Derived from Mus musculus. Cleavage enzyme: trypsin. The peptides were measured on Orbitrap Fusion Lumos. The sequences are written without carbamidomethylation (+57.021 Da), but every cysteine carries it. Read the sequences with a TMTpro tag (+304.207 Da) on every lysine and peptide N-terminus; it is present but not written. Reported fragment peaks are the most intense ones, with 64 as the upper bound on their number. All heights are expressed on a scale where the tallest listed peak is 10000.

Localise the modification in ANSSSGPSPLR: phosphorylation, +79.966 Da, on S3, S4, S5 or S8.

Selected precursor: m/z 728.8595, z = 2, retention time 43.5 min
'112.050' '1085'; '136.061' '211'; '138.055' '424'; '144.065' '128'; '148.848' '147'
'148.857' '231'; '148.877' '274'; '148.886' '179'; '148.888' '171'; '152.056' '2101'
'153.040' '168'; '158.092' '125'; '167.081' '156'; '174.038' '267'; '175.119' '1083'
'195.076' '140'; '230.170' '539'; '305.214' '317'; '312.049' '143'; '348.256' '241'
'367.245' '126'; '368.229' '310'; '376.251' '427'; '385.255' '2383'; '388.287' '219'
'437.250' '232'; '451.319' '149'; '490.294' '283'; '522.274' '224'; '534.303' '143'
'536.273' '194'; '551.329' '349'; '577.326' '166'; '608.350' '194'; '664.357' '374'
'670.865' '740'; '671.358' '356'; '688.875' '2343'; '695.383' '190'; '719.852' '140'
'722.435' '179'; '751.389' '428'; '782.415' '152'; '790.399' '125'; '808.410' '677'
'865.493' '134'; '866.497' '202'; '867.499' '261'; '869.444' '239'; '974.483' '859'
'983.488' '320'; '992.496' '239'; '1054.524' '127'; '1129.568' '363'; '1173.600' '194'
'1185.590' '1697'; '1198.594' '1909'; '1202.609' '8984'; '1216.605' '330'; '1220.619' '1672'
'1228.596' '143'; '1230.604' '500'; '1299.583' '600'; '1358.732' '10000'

Localized to S8: ANSSSGPS[Phospho]PLR. Compatible with b5 at 751.389 and b6 at 808.410: S8. Not compatible: S5. A fit to b4 at 664.357, b5 at 751.389 and b6 at 808.410 is obtained with S8 and not with S4. The evidence from b4 at 664.357, b5 at 751.389 and b6 at 808.410 fits S8 and not S3.

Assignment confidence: 99%
Matched peaks: 385.26 y3, 175.12 y1, 974.48 b8-H3PO4, 808.41 b6, 751.39 b5, 376.25 b1, 664.36 b4, 551.33 y5-H3PO4, 983.49 y10-H3PO4, 305.21 intact tag, 368.23 y3-NH3, 490.29 b2, 348.26 a1, 869.44 y9-H3PO4, 608.35 y6-H3PO4, 695.38 y7-H3PO4, 577.33 b3, 782.42 y8-H3PO4, 719.85 p-H2O 2+, 367.25 y3-H2O, 790.40 b6-H2O, 158.09 y1-NH3